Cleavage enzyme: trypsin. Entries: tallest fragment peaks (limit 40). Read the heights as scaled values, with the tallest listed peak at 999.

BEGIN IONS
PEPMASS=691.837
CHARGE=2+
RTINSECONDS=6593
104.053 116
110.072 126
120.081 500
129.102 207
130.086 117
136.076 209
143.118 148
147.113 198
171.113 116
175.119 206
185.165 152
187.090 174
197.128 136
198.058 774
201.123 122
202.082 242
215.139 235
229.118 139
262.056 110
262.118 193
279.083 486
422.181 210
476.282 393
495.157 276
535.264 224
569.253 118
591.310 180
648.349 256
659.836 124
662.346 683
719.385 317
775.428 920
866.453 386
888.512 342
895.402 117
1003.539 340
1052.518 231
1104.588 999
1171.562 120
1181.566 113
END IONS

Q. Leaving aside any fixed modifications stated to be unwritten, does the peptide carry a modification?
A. Yes. The peptide carries the following: oxidation on M2.

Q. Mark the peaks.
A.
m/z 175.119: y1
m/z 476.282: y4
m/z 591.310: y5
m/z 662.346: y6
m/z 775.428: y7
m/z 888.512: y8
m/z 1003.539: y9
m/z 1104.588: y10
m/z 279.083: b2
m/z 495.157: b4
m/z 659.836: parent-CH4SO^2
m/z 197.128: int(LT-H2O)
m/z 201.123: int(SL)
m/z 215.139: int(LT)
m/z 229.118: int(DI)
m/z 104.053: imm. M

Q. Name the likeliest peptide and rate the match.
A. MM[+15.9949]TDIIADSLTR [good]; M[+15.9949]MTDIIADSLTR [speculative]

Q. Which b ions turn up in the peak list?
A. b2 and b4.